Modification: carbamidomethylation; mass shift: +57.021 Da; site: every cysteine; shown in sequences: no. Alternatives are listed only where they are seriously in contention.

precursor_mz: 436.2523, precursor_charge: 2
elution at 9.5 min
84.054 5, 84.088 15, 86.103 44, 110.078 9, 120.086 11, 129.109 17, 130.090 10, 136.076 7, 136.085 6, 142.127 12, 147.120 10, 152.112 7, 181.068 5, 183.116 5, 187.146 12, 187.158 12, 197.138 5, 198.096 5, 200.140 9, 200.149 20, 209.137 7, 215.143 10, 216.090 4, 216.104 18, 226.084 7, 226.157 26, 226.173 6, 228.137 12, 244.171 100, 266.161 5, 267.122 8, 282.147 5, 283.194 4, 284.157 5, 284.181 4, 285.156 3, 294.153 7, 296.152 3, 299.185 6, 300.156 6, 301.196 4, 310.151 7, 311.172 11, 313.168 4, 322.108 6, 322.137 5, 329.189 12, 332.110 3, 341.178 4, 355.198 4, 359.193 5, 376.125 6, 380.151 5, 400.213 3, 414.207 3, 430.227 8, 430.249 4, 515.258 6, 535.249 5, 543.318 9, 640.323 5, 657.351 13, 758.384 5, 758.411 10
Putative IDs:
* LTNIADPK, 90%
Modified residues: none
Calculated monoisotopic mass: 870.4811 Da
Intensity explained: 18%
Bonds covered: 5 of 7
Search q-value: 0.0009
Stretches of unproven order: D6-K8
Identified fragments:
mz,ion
359.193,y3
430.227,y4
543.318,y5
657.351,y6
758.411,y7
215.143,b2
226.157,y2-H2O
341.178,y3-H2O
640.323,y6-NH3
311.172,b3-H2O
187.146,a2

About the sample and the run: The sample: organism: Helicobacter pylori. The protease here was trypsin.